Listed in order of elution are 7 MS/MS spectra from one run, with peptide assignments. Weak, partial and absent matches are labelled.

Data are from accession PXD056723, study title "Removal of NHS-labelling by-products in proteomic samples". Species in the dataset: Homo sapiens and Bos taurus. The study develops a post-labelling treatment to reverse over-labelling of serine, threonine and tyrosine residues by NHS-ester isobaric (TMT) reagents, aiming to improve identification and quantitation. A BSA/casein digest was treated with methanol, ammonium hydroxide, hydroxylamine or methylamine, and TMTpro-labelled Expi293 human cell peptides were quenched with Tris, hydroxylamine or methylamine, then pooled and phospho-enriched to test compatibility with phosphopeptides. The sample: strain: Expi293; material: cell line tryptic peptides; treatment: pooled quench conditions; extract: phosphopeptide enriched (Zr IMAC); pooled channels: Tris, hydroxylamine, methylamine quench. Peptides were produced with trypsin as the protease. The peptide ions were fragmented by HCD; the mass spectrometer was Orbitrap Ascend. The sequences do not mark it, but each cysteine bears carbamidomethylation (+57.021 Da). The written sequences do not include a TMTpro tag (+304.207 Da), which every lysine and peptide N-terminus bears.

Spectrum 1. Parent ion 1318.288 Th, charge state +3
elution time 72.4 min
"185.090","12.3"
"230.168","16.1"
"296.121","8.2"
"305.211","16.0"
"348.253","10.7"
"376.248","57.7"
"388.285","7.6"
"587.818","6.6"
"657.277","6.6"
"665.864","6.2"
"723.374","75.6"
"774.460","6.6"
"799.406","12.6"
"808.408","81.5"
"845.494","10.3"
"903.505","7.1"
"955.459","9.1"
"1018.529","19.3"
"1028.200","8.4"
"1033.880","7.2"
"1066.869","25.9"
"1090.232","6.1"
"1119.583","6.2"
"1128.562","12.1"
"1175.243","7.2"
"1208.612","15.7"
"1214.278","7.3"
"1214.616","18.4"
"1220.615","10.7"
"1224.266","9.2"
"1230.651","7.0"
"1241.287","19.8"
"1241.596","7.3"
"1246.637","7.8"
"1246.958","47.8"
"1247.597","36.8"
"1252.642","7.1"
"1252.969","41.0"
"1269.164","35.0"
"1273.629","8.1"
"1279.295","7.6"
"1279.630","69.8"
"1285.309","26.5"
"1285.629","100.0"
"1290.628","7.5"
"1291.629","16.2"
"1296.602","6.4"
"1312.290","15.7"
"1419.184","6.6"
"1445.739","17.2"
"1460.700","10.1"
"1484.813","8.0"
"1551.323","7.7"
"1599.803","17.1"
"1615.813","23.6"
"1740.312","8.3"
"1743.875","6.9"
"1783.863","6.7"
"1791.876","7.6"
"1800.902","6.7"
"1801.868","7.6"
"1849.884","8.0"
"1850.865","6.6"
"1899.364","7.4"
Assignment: APTTVEDRVGDST[Phospho]PVSEKPVSAAVDANASES[Phospho]P with an M+1 precursor (0.55); or APTTVEDRVGDS[Phospho]TPVSEKPVSAAVDANASES[Phospho]P with an M+1 precursor (0.15); or APTTVEDRVGDST[Phospho]PVSEKPVSAAVDANAS[Phospho]ESP with an M+1 precursor (0.10); or something unlisted (0.20)
The site of the modification is ambiguous.
Ion assignments (top candidate):
808.408	b13-H3PO4^2
723.374	b11^2
1279.630	b18^2
376.248	b1
1285.309	p-H3PO4^3
1615.813	b13-H3PO4
1018.529	b7
1445.739	b11
305.211	intact tag
1312.290	p-NH3^3
185.090	y2-H3PO4
348.253	a1
845.494	internal PVSEK
955.459	b15^2
903.505	b6
1230.651	b18-H3PO4^2
774.460	b5
587.818	b8^2
657.277	y7-H3PO4
1296.602	y14-H3PO4
665.864	b10^2

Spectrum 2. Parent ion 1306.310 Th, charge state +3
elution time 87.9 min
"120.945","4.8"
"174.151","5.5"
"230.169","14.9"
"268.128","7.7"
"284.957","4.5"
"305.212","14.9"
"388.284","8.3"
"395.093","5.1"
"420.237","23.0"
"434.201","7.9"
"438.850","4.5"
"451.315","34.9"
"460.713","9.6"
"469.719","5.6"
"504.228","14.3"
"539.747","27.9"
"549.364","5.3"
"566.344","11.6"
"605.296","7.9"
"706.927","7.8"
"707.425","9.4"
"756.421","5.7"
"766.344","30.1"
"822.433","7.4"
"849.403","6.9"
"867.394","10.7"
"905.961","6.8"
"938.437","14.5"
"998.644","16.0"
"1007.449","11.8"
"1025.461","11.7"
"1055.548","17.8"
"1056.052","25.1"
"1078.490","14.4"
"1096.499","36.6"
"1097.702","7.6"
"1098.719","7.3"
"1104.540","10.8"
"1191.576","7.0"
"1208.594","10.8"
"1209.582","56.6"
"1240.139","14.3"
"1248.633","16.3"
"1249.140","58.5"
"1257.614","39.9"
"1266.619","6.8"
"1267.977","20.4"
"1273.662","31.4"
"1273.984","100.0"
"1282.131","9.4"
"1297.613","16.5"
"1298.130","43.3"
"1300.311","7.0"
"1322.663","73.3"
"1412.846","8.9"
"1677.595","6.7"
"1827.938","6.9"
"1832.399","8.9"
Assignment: DSGSDTASAIIPSTTPS[Phospho]VDSDDESVVKDK with an M+1 precursor (0.55); or DSGSDTASAIIPSTTPSVDS[Phospho]DDESVVKDK with an M+1 precursor (0.45)
The site of the modification is ambiguous.
Ion assignments (top candidate):
1322.663	b11
1249.140	y18-H3PO4^2 iso1
1209.582	b10
1096.499	b9
451.315	y1
766.344	b5
1056.052	y14-H3PO4^2 iso1
420.237	b1
1055.548	y14-H3PO4^2
1248.633	y18-H3PO4^2
998.644	y3
305.212	intact tag
938.437	b7
1078.490	b9-H2O
1007.449	b8-H2O
1025.461	b8
566.344	y2
1104.540	y14^2
867.394	b6
707.425	y7^2 iso1
1412.846	y7
706.927	y7^2
1097.702	y4
1191.576	b10-H2O
1827.938	y11-NH3

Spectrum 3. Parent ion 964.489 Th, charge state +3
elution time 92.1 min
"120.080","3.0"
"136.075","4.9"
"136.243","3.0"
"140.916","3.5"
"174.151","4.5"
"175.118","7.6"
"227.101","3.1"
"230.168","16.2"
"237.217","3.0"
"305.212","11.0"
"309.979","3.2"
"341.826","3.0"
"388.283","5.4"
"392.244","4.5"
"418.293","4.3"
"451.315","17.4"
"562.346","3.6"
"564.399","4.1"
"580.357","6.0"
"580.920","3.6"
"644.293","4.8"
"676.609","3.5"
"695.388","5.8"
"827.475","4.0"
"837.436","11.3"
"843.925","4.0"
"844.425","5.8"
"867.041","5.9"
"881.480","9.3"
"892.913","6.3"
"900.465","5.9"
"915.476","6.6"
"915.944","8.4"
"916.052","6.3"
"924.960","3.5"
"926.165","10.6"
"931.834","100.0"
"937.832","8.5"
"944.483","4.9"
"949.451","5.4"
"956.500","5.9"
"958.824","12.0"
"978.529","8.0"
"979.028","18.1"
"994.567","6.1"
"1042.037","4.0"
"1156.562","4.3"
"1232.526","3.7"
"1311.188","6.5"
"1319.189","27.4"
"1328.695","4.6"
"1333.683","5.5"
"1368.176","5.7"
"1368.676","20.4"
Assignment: STFAGS[Phospho]PERESIHILSVDEK with an M+1 precursor (0.80); or ST[Phospho]FAGSPERESIHILSVDEK with an M+1 precursor (0.10); or something unlisted (0.10)
The site of the modification is ambiguous.
Ion assignments (top candidate):
979.028	y14^2 iso1
451.315	y1
837.436	b6-H3PO4
305.212	intact tag
881.480	y5
978.529	y14^2
994.567	y6
580.357	y2
956.500	b15-H3PO4^2
695.388	y3
392.244	b1
562.346	y2-H2O
120.080	imm F

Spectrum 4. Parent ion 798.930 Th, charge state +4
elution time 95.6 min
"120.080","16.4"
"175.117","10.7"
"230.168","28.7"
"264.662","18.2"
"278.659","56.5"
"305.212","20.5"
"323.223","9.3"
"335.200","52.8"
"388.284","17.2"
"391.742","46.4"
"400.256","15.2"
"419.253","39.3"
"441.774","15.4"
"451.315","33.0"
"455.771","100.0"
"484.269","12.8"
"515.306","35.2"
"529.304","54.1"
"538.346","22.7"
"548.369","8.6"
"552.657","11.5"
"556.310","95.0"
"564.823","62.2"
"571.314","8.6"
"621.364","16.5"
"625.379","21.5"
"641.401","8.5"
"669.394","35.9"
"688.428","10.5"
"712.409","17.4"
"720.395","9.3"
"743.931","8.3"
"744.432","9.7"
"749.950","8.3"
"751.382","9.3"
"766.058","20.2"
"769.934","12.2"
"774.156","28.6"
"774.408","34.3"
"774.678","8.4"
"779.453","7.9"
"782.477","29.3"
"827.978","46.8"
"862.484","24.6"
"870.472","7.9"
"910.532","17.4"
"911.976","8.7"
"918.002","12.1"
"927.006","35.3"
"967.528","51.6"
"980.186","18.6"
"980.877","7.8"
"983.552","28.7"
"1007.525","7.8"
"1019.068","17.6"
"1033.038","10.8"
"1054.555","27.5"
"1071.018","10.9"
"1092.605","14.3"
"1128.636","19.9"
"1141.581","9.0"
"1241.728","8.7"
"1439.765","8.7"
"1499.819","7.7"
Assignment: NHLLQFALES[Phospho]PAKSPASSSSK with an M+1 precursor (0.99)
Modified residues: phosphorylation on S10
Order not shown by the fragments: E9-S10, A16-S17
Ion assignments:
455.771	b5^2
556.310	b2
564.823	b7^2
278.659	b2^2
529.304	b6^2
335.200	b3^2
967.528	y7
827.978	y11^2
391.742	b4^2
419.253	b1
669.394	b3
927.006	y13-H3PO4^2
451.315	y1
782.477	b4
983.552	y14-H3PO4^2
1054.555	y8
862.484	y12-H3PO4^2
538.346	y2
625.379	y3
305.212	intact tag
1128.636	b7
1019.068	y15-H3PO4^2
712.409	y4
910.532	b5
621.364	b8^2
120.080	imm F
1092.605	y16-H3PO4^2
484.269	y7^2
688.428	internal PAKS
744.432	y9^2 iso1
720.395	b10-H3PO4^2
1141.581	y16^2
1241.728	b8
641.401	a3
743.931	y9^2
870.472	y6
779.453	y10^2

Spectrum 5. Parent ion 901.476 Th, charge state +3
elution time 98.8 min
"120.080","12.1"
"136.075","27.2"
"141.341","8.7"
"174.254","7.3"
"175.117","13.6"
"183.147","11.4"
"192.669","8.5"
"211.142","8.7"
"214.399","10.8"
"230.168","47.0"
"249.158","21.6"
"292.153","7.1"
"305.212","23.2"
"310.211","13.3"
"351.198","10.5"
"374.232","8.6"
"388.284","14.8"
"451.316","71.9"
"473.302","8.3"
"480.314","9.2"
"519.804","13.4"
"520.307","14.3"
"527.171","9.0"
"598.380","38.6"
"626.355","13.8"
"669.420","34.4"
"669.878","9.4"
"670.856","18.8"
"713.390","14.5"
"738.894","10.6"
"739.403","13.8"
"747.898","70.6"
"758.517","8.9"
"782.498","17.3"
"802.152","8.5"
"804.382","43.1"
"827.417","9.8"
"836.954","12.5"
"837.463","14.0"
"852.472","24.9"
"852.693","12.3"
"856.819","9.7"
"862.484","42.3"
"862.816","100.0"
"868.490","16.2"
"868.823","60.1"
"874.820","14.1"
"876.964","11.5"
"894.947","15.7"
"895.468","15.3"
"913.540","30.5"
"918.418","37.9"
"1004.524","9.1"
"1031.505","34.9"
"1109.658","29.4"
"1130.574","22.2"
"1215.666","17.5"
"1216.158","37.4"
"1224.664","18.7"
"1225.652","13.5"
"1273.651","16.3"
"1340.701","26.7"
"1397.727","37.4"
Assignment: EGKDVNSSS[Phospho]PVMLAFK with an M+1 precursor (0.95)
Modified residues: phosphorylation on S9
Order not shown by the fragments: E1-D4, V5-N6, P10-V11
Ion assignments:
451.316	y1
747.898	b9-H3PO4^2
868.823	p-H3PO4^3 iso1
598.380	y2
669.420	y3
913.540	y5
1109.658	y7
305.212	intact tag
782.498	y4
868.490	p-H3PO4^3
894.947	b11^2
895.468	p-NH3^3
713.390	b8^2
520.307	b4^2 iso1
626.355	b6^2
519.804	b4^2
120.080	imm F
669.878	b7^2

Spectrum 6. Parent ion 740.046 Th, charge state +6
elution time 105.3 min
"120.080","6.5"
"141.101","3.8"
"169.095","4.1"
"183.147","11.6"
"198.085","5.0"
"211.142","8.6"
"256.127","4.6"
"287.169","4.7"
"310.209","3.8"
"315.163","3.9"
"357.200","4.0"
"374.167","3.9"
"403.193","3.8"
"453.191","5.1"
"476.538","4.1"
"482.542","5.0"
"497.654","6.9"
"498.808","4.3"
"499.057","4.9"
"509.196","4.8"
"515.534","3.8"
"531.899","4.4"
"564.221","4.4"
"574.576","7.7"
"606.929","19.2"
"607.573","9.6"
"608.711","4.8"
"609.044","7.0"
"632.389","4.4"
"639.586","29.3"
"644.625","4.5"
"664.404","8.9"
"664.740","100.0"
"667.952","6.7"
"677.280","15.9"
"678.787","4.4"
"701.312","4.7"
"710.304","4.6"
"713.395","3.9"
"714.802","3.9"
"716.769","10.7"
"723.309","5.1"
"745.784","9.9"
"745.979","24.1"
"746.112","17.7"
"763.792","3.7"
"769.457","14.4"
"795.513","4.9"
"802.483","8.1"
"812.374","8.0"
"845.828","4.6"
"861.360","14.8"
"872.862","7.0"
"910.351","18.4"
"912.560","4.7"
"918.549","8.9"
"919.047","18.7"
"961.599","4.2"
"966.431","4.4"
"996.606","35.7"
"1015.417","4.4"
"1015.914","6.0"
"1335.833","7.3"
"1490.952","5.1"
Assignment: RHDS[Phospho]SGS[Phospho]GHSAFEPLVASGVPASFVPKPGSLKR with an M+1 precursor (0.15); or RHDSS[Phospho]GS[Phospho]GHSAFEPLVASGVPASFVPKPGSLKR with an M+1 precursor (0.15); or RHDS[Phospho]SGSGHS[Phospho]AFEPLVASGVPASFVPKPGSLKR with an M+1 precursor (0.15); or RHDSS[Phospho]GSGHS[Phospho]AFEPLVASGVPASFVPKPGSLKR with an M+1 precursor (0.15); or something unlisted (0.40)
The site of the modification is ambiguous.
Ion assignments (top candidate):
664.740	y13^3
996.606	y13^2
639.586	b14^3
745.979	y8^2
910.351	b13^2
746.112	y16^3 iso1
677.280	b15^3
861.360	b13-H3PO4^2
769.457	y17^3
183.147	internal PL-CO
716.769	y15^3
745.784	y16^3
211.142	internal PL
802.483	y18^3
609.044	y11^3 iso1
497.654	y8^3
120.080	imm F
1015.914	b15^2 iso1
1490.952	y8
723.309	b11-H3PO4^2
795.513	y9^2
608.711	y11^3
912.560	y11^2
845.828	b12^2
256.127	internal PAS
710.304	b16^3
564.221	b12^3
966.431	b15-H3PO4^2
1015.417	b15^2
632.389	y12^3
961.599	y6
169.095	internal PA
357.200	b3^2
315.163	internal VASG
713.395	b3
374.167	internal FEP
310.209	internal PLV
141.101	internal PA-CO
403.193	internal PASF

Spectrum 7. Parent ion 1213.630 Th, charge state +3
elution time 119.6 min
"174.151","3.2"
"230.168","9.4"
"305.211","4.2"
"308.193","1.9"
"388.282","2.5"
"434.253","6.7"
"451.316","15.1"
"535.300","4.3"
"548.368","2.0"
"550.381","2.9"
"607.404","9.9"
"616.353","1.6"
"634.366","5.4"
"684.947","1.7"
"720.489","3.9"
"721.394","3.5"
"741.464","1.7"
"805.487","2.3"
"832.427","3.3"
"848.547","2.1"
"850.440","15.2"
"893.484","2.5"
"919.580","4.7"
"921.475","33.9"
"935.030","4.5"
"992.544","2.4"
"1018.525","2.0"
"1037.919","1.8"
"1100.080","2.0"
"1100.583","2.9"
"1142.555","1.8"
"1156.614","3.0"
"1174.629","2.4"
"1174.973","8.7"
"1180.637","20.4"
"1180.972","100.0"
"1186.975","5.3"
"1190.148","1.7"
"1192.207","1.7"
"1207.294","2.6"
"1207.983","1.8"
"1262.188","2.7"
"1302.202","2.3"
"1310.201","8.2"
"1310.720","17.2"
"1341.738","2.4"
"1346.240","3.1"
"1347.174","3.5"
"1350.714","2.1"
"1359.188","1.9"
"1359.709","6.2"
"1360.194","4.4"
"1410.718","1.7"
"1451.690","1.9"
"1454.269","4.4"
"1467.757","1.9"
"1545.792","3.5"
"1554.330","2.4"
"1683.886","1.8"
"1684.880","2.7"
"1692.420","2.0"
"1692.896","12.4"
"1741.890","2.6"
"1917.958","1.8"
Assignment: ETVSEAPPLLFS[Phospho]DEEEKEAQLGVK with an M+1 precursor (0.99)
Modified residues: phosphorylation on S12
Order not shown by the fragments: P8-L10, F11-E15, E16-E18
Ion assignments:
1180.972	p-H3PO4^3 iso1
921.475	b6
1180.637	p-H3PO4^3
850.440	b5
451.316	y1
607.404	y3
434.253	b1
634.366	b3
919.580	y6
535.300	b2
305.211	intact tag
720.489	y4
721.394	b4
832.427	b5-H2O
1156.614	y15-H3PO4^2
550.381	y2
1100.583	y14-H3PO4^2 iso1
1207.294	p-H2O^3
893.484	a6
1341.738	b10
805.487	y9^2
848.547	y5
1018.525	b7
1100.080	y14-H3PO4^2
308.193	internal PPL
1410.718	b20-H3PO4^2
616.353	b3-H2O